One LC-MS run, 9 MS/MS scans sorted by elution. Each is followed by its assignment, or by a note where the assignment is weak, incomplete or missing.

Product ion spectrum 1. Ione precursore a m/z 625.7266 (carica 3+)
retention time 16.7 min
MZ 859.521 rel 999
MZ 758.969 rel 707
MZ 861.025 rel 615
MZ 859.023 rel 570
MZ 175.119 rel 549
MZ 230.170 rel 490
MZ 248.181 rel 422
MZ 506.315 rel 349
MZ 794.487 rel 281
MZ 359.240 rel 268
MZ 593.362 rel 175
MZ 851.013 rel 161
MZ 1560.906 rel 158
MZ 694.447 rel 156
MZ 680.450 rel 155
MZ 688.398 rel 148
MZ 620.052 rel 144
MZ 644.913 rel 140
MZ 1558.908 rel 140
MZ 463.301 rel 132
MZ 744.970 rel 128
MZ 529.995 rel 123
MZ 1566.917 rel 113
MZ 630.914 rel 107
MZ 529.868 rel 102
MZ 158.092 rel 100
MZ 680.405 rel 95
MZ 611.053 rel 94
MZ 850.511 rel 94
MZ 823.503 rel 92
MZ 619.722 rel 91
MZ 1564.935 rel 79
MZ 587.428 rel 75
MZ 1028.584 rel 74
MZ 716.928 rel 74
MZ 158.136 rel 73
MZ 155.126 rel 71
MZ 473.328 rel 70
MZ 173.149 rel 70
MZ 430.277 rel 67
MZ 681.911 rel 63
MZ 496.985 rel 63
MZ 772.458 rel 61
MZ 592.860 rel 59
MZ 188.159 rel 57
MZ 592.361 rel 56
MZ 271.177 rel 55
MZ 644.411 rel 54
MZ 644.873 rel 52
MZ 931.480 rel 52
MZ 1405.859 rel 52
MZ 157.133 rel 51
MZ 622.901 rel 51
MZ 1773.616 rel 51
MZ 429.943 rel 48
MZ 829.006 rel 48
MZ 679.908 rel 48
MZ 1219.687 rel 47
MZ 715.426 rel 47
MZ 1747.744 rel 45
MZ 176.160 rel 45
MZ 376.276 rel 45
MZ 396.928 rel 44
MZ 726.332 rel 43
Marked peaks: 175.12 (y1); 359.24 (y3); 688.40 (y6); 931.48 (y8); 644.87 (y9^2+); 587.43 (b1); 529.87 (b3^2+); 644.91 (b5^2+); 694.45 (b6^2+); 758.97 (b7^2+); 794.49 (b8^2+); 158.09 (y1-NH3); 271.18 (y2-NH3); 619.72 (parent-H2O^3+); 620.05 (parent-NH3^3+); 230.17 (cleaved tag)
Match: (+229.16)-K(+229.16)K(+229.16)NETVEALR
Conf.: 99%
PTMs: a TMT 6/10/11-plex tag on the N-terminus, a TMT 6/10/11-plex tag on K1 and a TMT 6/10/11-plex tag on K2 | Mass error: +1.2 ppm | Explained intensity: 35% | Source protein: Cholesterol transporter ABCA5 (Abca5, Q8CF82) | Residues: 489-498

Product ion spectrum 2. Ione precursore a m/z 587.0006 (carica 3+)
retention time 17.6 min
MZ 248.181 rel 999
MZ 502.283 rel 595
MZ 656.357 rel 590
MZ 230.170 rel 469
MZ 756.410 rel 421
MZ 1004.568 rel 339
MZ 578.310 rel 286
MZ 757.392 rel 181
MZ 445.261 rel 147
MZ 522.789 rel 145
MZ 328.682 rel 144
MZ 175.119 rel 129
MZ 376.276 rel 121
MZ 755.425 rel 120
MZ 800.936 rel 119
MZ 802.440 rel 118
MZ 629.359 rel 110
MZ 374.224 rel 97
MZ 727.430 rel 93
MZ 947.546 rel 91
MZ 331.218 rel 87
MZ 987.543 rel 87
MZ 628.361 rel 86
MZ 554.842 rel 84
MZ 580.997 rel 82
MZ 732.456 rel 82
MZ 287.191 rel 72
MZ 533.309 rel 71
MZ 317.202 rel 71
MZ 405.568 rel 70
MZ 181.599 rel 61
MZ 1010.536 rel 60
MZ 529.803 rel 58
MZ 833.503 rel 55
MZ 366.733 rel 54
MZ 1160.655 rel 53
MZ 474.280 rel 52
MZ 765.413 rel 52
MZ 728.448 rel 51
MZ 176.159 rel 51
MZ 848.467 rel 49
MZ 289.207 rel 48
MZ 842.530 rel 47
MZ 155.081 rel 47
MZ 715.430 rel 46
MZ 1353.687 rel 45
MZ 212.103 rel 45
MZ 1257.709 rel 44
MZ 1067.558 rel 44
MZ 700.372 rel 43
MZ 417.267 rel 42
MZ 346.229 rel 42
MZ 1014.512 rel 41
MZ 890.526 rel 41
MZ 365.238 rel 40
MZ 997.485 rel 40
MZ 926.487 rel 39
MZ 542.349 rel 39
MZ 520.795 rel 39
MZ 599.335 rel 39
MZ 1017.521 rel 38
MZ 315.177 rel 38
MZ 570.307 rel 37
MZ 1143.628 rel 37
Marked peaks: 175.12 (y1); 331.22 (y2); 315.18 (y5^2+); 1257.71 (y11); 317.20 (b1); 445.26 (b2); 502.28 (b3); 289.21 (a1); 417.27 (a2); 581.00 (parent-H2O^3+); 230.17 (cleaved tag)
Match: (+229.16)-SQGMLALSISPNRR
Conf.: 30%

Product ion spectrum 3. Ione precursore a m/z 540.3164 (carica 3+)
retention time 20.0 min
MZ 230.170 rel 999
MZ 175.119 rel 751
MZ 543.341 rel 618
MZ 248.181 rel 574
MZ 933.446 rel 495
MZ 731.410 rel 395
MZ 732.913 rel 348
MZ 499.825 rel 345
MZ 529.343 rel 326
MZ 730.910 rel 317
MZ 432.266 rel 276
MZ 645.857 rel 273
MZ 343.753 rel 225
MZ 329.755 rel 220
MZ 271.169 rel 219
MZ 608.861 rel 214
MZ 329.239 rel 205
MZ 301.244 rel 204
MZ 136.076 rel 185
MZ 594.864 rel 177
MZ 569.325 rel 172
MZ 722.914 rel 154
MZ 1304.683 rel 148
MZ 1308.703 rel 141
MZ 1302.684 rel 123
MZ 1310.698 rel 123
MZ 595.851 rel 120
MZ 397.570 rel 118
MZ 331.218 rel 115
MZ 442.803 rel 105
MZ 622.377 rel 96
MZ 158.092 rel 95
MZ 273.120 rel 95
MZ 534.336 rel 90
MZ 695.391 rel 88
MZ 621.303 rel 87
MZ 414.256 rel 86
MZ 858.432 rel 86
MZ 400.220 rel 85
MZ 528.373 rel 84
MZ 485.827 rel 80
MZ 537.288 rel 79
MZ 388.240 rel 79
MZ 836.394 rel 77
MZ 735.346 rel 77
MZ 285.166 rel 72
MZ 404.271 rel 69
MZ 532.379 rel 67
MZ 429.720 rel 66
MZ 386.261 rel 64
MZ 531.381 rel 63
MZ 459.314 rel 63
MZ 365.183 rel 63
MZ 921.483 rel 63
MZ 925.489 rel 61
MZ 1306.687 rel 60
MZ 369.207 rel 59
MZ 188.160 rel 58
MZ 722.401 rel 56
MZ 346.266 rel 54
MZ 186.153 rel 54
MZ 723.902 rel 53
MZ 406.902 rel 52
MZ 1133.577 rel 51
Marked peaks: 175.12 (y1); 621.30 (y5); 735.35 (y6); 836.39 (y7); 933.45 (y8); 645.86 (y9^2+); 329.24 (b1); 343.75 (b2^2+); 442.80 (b4^2+); 499.83 (b5^2+); 543.34 (b6^2+); 608.86 (b7^2+); 722.91 (b9^2+); 158.09 (y1-NH3); 273.12 (y2-NH3); 534.34 (b6-H2O^2+); 301.24 (a1); 230.17 (cleaved tag)
Match: (+229.16)-VK(+229.16)PTNSMIDR
Conf.: 99%
PTMs: a TMT 6/10/11-plex tag on the N-terminus and a TMT 6/10/11-plex tag on K2 | Mass error: -0.3 ppm | Explained intensity: 46%

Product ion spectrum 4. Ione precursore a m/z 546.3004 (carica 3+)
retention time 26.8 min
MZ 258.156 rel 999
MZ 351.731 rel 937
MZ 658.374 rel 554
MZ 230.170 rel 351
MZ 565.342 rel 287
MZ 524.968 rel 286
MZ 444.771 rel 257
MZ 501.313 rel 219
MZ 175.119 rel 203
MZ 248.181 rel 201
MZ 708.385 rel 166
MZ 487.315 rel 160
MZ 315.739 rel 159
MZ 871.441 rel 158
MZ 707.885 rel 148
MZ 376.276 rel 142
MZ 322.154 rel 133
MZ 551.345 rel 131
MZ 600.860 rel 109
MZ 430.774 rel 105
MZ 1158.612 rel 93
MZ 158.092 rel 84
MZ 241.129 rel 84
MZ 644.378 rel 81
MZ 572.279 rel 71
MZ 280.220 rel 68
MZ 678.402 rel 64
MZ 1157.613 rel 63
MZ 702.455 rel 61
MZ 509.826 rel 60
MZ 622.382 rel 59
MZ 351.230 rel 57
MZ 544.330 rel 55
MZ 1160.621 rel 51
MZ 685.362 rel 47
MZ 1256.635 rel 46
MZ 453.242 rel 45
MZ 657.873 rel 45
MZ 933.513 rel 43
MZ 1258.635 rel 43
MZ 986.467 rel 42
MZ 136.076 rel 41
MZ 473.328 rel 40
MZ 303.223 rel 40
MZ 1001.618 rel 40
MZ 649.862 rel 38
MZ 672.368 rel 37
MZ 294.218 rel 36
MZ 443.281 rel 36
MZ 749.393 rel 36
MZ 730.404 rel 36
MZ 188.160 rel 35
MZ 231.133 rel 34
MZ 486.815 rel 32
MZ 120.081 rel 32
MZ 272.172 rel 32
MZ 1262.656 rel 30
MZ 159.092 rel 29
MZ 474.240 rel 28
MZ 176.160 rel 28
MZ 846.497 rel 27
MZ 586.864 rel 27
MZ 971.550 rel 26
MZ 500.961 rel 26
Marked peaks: 175.12 (y1); 322.15 (y2); 294.22 (b1^2+); 702.46 (b2); 351.73 (b2^2+); 444.77 (b3^2+); 1001.62 (b4); 501.31 (b4^2+); 565.34 (b5^2+); 600.86 (b6^2+); 658.37 (b7^2+); 158.09 (y1-NH3); 258.16 (y2-CH4SO); 572.28 (y5-CH4SO); 685.36 (y6-CH4SO); 871.44 (y7-CH4SO); 986.47 (y8-CH4SO); 649.86 (b7-NH3^2+); 524.97 (parent-CH4SO^3+); 159.09 (W immonium); 230.17 (cleaved tag)
Match: (+229.16)-K(+229.16)DWLQADM(+15.99)R
Conf.: 99%
PTMs: a TMT 6/10/11-plex tag on the N-terminus, a TMT 6/10/11-plex tag on K1 and oxidation on M8 | Mass error: -0.9 ppm | Explained intensity: 64%

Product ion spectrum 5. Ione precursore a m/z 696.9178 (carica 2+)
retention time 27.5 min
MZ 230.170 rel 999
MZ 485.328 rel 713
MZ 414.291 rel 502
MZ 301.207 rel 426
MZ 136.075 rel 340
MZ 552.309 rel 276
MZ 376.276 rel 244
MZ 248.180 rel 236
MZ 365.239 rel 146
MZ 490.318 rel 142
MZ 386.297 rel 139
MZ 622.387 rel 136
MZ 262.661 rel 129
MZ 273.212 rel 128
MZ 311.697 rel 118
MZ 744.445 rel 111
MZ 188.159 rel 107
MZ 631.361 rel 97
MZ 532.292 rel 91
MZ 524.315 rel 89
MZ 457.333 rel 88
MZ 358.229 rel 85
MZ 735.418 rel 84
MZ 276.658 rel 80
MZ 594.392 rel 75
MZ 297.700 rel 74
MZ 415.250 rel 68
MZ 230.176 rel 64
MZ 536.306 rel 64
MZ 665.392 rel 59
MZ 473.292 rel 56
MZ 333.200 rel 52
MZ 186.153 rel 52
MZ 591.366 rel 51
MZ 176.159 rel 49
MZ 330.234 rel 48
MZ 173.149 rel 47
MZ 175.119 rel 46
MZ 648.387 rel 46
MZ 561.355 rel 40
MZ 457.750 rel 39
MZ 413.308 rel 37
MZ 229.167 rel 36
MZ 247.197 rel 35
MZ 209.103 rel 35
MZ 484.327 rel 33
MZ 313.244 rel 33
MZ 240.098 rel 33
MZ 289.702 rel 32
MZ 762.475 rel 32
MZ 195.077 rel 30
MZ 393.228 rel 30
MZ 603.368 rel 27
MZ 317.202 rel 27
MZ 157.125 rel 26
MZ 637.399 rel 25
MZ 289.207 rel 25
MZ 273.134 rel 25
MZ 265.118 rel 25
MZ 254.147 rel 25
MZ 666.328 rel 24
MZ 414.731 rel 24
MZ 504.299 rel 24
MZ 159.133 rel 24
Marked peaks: 376.28 (y1); 536.31 (y2); 762.48 (y4); 317.20 (b1); 532.29 (b3); 631.36 (b4); 744.45 (b5); 289.21 (a1); 504.30 (a3); 603.37 (a4); 230.17 (cleaved tag)
Match: (+229.16)-SNTVLIC(+57.02)K(+229.16)
Conf.: 75%

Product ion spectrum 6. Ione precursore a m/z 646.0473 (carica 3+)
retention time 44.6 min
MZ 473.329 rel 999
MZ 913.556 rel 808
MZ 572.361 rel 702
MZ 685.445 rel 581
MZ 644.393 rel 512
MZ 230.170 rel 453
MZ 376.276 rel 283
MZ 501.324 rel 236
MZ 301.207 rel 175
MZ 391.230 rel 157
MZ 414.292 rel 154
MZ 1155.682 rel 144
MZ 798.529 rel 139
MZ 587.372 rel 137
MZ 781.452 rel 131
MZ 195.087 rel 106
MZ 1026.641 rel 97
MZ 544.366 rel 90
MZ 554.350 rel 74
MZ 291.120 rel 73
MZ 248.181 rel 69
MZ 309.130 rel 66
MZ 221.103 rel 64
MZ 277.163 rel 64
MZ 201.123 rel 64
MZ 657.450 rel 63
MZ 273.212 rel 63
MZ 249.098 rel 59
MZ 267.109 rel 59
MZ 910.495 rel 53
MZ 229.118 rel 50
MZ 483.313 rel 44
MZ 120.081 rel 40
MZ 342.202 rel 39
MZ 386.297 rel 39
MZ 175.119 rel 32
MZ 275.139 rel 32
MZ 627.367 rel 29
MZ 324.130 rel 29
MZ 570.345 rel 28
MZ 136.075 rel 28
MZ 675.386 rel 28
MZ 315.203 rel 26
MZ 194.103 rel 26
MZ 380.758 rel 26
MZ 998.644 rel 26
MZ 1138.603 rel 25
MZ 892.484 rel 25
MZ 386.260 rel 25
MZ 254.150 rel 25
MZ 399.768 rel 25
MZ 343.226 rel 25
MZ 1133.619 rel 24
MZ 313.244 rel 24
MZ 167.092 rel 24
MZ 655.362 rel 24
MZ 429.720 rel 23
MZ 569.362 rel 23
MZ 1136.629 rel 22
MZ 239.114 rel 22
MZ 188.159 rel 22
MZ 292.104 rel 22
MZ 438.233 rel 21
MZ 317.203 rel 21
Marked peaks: 376.28 (y1); 473.33 (y2); 587.37 (y3); 644.39 (y4); 781.45 (y5); 391.23 (y5^2+); 910.50 (y6); 1138.60 (y8); 301.21 (b1); 414.29 (b2); 501.32 (b3); 572.36 (b4); 685.45 (b5); 798.53 (b6); 913.56 (b7); 1026.64 (b8); 1155.68 (b9); 675.39 (b11^2+); 569.36 (y3-H2O); 570.35 (y3-NH3); 627.37 (y4-NH3); 892.48 (y6-H2O); 483.31 (b3-H2O); 554.35 (b4-H2O); 273.21 (a1); 386.30 (a2); 544.37 (a4); 657.45 (a5); 998.64 (a8); 167.09 (int(HG-CO)); 195.09 (int(HG)); 201.12 (int(LS)); 229.12 (int(LD)); 239.11 (int(EH-CO)); 249.10 (int(EH-H2O)); 267.11 (int(EH)); 309.13 (int(HGN)); 324.13 (int(EHG)); 342.20 (int(ILD)); 230.17 (cleaved tag)
Match: (+229.16)-ALSAILDIEHGNPK(+229.16)
Conf.: 99%
PTMs: a TMT 6/10/11-plex tag on the N-terminus and a TMT 6/10/11-plex tag on K14 | Mass error: +0.3 ppm | Explained intensity: 90% | Source protein: Platelet-activating factor acetylhydrolase (Pla2g7, A0A8I6GE94) | Residues: 248-261

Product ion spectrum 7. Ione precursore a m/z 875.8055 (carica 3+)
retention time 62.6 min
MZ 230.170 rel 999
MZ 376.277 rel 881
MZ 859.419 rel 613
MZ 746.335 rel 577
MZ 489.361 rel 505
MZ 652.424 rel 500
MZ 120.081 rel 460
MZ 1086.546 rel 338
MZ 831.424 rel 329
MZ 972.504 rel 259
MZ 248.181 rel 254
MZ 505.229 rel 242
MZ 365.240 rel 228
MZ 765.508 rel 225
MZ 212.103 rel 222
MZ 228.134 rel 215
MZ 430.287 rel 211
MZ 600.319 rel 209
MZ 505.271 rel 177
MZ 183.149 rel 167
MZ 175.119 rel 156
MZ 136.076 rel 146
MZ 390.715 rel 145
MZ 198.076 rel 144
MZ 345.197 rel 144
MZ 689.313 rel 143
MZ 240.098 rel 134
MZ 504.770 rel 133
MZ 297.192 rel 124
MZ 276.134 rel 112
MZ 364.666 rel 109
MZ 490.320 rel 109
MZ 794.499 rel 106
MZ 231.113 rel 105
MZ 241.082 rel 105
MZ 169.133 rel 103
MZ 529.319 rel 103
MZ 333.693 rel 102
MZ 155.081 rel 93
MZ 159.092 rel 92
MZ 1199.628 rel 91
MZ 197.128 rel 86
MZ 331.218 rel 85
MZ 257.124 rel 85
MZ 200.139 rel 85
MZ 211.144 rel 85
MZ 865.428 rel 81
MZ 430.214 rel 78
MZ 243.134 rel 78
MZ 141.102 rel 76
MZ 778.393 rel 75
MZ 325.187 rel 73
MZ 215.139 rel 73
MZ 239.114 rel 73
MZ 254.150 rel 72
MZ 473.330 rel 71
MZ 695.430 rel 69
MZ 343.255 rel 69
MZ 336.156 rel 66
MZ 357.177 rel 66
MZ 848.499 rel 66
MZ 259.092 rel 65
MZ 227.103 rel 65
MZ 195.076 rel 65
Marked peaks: 376.28 (y1); 489.36 (y2); 652.42 (y3); 765.51 (y4); 345.20 (b1); 505.23 (b2); 689.31 (b4); 746.34 (b5); 859.42 (b6); 972.50 (b7); 1086.55 (b8); 1199.63 (b9); 831.42 (a6); 200.14 (int(LN-CO)); 215.14 (int(LE-CO)); 228.13 (int(LN)); 241.08 (int(EE-H2O)); 243.13 (int(LE)); 257.12 (int(QQ)); 259.09 (int(EE)); 276.13 (int(FQ)); 357.18 (int(NLE)); 120.08 (F immonium); 136.08 (Y immonium); 230.17 (cleaved tag)
Match: (+229.16)-DC(+57.02)PSGILNLEEFQQLYIK(+229.16)
Conf.: 99%
PTMs: a TMT 6/10/11-plex tag on the N-terminus, carbamidomethylation on C2 and a TMT 6/10/11-plex tag on K18 | Mass error: +0.8 ppm | Explained intensity: 62%

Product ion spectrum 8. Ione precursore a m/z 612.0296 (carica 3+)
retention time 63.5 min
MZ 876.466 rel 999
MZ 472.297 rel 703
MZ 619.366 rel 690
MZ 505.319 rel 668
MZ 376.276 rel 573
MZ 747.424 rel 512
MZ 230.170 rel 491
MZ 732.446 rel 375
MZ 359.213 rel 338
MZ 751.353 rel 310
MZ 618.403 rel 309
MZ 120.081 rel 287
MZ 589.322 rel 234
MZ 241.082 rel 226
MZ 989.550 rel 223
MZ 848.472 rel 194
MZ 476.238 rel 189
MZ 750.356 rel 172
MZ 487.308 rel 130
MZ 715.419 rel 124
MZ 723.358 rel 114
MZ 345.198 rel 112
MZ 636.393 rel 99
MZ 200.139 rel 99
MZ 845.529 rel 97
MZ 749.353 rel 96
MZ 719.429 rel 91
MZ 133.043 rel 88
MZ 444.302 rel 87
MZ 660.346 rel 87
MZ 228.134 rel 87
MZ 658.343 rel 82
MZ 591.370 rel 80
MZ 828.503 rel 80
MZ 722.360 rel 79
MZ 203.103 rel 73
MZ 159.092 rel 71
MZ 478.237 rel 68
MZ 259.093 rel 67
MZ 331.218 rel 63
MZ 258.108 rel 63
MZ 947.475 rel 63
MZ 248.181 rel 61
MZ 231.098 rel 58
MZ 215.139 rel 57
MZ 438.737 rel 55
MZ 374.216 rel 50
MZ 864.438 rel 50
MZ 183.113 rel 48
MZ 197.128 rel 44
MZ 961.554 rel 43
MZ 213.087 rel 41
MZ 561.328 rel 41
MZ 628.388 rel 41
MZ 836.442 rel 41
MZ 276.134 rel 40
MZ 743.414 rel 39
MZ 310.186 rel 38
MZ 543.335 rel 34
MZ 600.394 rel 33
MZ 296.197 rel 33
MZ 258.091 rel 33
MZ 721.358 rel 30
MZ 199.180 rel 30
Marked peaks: 376.28 (y1); 505.32 (y2); 618.40 (y3); 732.45 (y4); 845.53 (y5); 359.21 (b1); 472.30 (b2); 619.37 (b3); 747.42 (b4); 876.47 (b5); 989.55 (b6); 487.31 (y2-H2O); 600.39 (y3-H2O); 715.42 (y4-NH3); 828.50 (y5-NH3); 331.22 (a1); 444.30 (a2); 591.37 (a3); 719.43 (a4); 848.47 (a5); 961.55 (a6); 200.14 (int(LN-CO)); 228.13 (int(LN)); 258.11 (int(QE)); 276.13 (int(FQ)); 120.08 (F immonium); 230.17 (cleaved tag)
Match: (+229.16)-ELFQELLNLEK(+229.16)
Conf.: 99%
PTMs: a TMT 6/10/11-plex tag on the N-terminus and a TMT 6/10/11-plex tag on K11 | Mass error: +0.9 ppm | Explained intensity: 71% | Source protein: DIRAS family GTPase 2 (Diras2, A0A8I5ZKR8) | Residues: 160-170

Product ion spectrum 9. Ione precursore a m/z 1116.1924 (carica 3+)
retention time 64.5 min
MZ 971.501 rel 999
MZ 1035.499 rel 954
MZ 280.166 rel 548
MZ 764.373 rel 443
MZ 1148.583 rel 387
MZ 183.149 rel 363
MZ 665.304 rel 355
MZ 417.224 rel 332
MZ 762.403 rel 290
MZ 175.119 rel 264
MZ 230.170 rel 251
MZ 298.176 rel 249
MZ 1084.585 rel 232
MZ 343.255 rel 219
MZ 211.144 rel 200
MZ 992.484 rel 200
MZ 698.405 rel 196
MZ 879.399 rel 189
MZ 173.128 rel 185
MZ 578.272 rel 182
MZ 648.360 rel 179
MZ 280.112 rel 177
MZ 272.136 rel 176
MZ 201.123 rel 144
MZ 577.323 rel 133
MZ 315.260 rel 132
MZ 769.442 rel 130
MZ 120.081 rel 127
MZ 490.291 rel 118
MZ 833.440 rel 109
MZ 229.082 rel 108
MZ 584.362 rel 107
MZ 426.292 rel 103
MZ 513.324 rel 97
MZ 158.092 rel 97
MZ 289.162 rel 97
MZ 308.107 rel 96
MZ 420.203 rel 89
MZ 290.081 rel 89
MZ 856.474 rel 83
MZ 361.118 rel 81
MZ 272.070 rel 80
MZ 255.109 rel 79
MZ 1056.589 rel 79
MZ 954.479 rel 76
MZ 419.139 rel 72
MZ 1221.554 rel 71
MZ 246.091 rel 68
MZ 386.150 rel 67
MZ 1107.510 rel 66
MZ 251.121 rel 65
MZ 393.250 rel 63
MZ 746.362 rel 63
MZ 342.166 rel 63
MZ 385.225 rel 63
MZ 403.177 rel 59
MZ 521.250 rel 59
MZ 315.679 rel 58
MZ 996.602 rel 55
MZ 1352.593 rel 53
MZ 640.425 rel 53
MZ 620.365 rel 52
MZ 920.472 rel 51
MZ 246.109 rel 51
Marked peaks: 175.12 (y1); 289.16 (y2); 420.20 (y3); 521.25 (y4); 578.27 (y5); 665.30 (y6); 764.37 (y7); 879.40 (y8); 992.48 (y9); 1107.51 (y10); 1221.55 (y11); 1352.59 (y12); 343.26 (b1); 490.29 (b2); 577.32 (b3); 648.36 (b4); 762.40 (b5); 833.44 (b6); 920.47 (b7); 1035.50 (b8); 1148.58 (b9); 158.09 (y1-NH3); 272.14 (y2-NH3); 403.18 (y3-NH3); 746.36 (y7-H2O); 426.29 (b2-CH4SO); 513.32 (b3-CH4SO); 584.36 (b4-CH4SO); 698.41 (b5-CH4SO); 769.44 (b6-CH4SO); 856.47 (b7-CH4SO); 971.50 (b8-CH4SO); 1084.59 (b9-CH4SO); 315.26 (a1); 620.37 (a4); 173.13 (int(LS-CO)); 183.15 (int(LP-CO)); 201.12 (int(LS)); 211.14 (int(LP)); 246.09 (int(MN)); 246.11 (int(SGT)); 272.07 (int(EC(+57.02)-H2O)); 280.11 (int(C(+57.02)F-CO)); 280.17 (int(PLS-H2O)); 290.08 (int(EC(+57.02))); 298.18 (int(PLS)); 308.11 (int(C(+57.02)F)); 361.12 (int(MND)); 120.08 (F immonium); 230.17 (cleaved tag)
Match: (+229.16)-LM(+15.99)SANASDLPLSIEC(+57.02)FMNDIDVSGTMNR
Conf.: 99%
PTMs: a TMT 6/10/11-plex tag on the N-terminus, oxidation on M2 and carbamidomethylation on C15 | Mass error: +0.0 ppm | Explained intensity: 89% | Source protein: Heat shock 70 kDa protein 4 (Hspa4, O88600) | Residues: 276-303

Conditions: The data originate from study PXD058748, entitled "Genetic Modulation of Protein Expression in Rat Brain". Material from Rattus norvegicus was analysed. Whole brain lysed in urea, Lys-C and trypsin digestion, 11-plex or 16-plex TMT labelling, offline basic reversed-phase fractionation, acidic LC-MS/MS on Orbitrap Fusion. Experimental condition: material: whole brain. Peptides were generated by digestion with trypsin. Acquisition: HCD on Orbitrap Fusion.